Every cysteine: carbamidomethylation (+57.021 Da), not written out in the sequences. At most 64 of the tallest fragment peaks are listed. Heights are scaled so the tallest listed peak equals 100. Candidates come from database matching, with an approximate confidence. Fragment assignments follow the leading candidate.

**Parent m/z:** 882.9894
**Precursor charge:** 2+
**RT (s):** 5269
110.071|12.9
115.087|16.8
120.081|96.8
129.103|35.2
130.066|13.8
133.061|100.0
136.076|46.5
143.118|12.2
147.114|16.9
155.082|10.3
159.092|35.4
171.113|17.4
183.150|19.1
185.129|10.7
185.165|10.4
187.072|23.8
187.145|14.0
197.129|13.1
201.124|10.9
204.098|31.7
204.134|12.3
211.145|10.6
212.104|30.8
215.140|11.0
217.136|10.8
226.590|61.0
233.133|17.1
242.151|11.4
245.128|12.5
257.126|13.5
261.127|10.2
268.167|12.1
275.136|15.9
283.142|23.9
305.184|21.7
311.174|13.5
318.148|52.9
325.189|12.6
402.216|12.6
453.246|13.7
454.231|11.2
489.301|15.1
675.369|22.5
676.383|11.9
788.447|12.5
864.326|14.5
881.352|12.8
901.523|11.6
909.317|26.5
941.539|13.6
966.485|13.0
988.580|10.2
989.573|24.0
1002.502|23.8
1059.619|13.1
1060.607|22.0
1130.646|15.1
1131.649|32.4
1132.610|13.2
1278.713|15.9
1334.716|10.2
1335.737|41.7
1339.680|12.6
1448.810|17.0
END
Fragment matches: y1 (147.114); y2 (204.134); y3 (305.184); y5 (489.301); y7 (675.369); y8 (788.447); y9 (901.523); y10 (988.580); y11 (1059.619); y12 (1130.646); y14 (1334.716); b2 (171.113); b3 (318.148); y1-H2O (129.103); a2 (143.118); imm(F) (120.081)
Suggested sequence: VAM[Oxidation]IGFAASLLGEALTGK, 0.99
Modifications: oxidation on M3 | Share of listed intensity explained: 28% | Cleavages seen: 13 of 17 | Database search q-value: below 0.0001

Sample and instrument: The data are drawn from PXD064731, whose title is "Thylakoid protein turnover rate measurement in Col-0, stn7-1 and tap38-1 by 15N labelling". This sample is of Arabidopsis thaliana origin. The study asks how state transitions affect thylakoid protein turnover in Arabidopsis. In vivo 15N labelling was used to measure turnover rates in wild type Col-0 and in stn7-1 and tap38-1 knockout mutants, which are locked in State I and State II respectively. Only two wild-type runs, at labelling time points T0 and T1, are present here. The sample: strain: Col-0; genotype: wild type; treatment: 15N metabolic labelling. Protein cleavage by trypsin. MS/MS on Orbitrap Exploris 240, fragmentation by HCD.